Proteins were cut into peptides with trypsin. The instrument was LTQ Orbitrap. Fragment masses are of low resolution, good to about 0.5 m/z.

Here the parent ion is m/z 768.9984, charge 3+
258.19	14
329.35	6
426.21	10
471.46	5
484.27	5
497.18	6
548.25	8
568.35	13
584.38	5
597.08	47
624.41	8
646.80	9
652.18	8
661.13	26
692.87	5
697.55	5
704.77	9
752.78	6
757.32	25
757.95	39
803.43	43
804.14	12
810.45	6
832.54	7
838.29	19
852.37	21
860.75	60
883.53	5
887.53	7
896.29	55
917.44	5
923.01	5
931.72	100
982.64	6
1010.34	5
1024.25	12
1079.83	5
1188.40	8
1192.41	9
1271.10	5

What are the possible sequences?
EQGEAANGVEGAPEGNS(ph)NGGRPK 99%

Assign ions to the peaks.
1192.41,y11
597.08,y11²⁺
661.13,y13²⁺
803.43,y16²⁺
860.75,y17²⁺
931.72,y19²⁺
258.19,b2
757.32,b8
697.55,y7-H3PO4
426.21,b4-H2O
838.29,b9-H2O
982.64,b21-H3PO4²⁺
652.18,y13-H2O²⁺ or y13-NH3²⁺
896.29,b18²⁺ or y18²⁺
1024.25,y21²⁺ or b11-H2O

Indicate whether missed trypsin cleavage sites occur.
None present.